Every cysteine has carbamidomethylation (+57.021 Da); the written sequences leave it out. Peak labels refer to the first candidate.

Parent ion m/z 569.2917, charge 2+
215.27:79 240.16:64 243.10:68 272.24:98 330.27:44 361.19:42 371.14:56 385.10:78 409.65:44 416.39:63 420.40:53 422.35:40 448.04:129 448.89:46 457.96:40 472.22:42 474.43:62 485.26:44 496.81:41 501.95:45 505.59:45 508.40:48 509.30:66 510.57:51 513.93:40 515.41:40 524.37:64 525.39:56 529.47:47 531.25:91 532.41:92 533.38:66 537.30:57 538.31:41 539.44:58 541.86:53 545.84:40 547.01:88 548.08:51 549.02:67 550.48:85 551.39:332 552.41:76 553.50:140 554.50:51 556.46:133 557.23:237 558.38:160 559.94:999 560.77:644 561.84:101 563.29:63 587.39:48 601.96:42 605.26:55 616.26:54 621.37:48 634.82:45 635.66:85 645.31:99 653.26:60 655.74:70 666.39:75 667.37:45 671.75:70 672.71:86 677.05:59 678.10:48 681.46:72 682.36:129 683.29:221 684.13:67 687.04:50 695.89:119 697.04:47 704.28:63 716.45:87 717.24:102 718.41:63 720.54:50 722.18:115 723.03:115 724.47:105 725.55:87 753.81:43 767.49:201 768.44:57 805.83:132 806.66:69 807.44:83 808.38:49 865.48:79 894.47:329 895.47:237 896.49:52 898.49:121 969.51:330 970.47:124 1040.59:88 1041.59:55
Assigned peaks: 420.40 (y3), 666.39 (y5), 767.49 (y6), 898.49 (y7), 969.51 (y8), 1040.59 (y9), 240.16 (b3), 371.14 (b4), 472.22 (b5), 559.94 (precursor-H2O^2), 768.44 (y6 M+1), 970.47 (y8 M+1), 1041.59 (y9 M+1)
Sequences that fit:
- PAAMTVFWSK 0.99
PTMs: none
Elemental formula: C54H80N12O13S
Backbone bonds with an ion: 6 of 9
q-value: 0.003
Protein: 5-methyltetrahydropteroyltriglutamate--homocysteine S-methyltransferase (KP509_14G083200, A0A8T2TEU5)
Position in protein: 536-545
Neutral mass: 1136.569 Da
Stretches of unproven order: V6-F7, W8-K10

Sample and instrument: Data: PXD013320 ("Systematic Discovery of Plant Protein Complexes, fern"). Material from Ceratopteris richardii was analysed. Recorded for this sample: run type: fraction series; material: frond extract; extract: native extract, size exclusion chromatography. The digest was prepared with trypsin. Note that the instrument was Orbitrap Fusion. Fragment masses are of low resolution, good to about 0.5 m/z.